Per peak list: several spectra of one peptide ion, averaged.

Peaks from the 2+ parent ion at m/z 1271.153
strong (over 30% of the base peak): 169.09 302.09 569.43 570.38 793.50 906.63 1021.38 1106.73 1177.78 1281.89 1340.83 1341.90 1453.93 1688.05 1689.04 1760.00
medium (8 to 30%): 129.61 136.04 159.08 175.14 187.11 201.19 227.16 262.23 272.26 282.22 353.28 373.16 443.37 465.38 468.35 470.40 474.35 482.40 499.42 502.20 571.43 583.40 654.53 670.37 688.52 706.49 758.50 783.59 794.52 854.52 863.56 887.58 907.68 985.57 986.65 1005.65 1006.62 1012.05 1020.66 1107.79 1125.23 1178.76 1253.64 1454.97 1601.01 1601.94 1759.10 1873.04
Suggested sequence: DADAEPALASFLYATVLSHPSLPR
Posterior probability: 0.99
Chemical formula: C115H177N29O36
Stretches of unproven order: D1-A2, P6-A7, P20-L22
Marked peaks:
569.43  y5
1340.83  y12
906.63  y8
1177.78  y11
1688.05  y15
1341.90  y12 M+1
1689.04  y15 M+1
302.09  b3
1453.93  y13
1106.73  y10
1760.00  y16 M+1
793.50  y7
169.09  b2-H2O
570.38  y5 M+1
1178.76  y11 M+1
1454.97  y13 M+1
373.16  b4
1759.10  y16
706.49  y6
272.26  y2
502.20  b5
1601.94  y14 M+1
1005.65  y9
1107.79  y10 M+1
187.11  b2
1601.01  y14
670.37  b7
159.08  a2
854.52  b9
175.14  y1
907.68  y8 M+1
1020.66  y19²⁺
1006.62  y9 M+1
794.52  y7 M+1
688.52  y6-H2O
783.59  b8
136.04  immonium Y
474.35  a5

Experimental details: Sample from Zea mays. The data were collected using HCD fragmentation. Fragment tolerance: 0.5 m/z.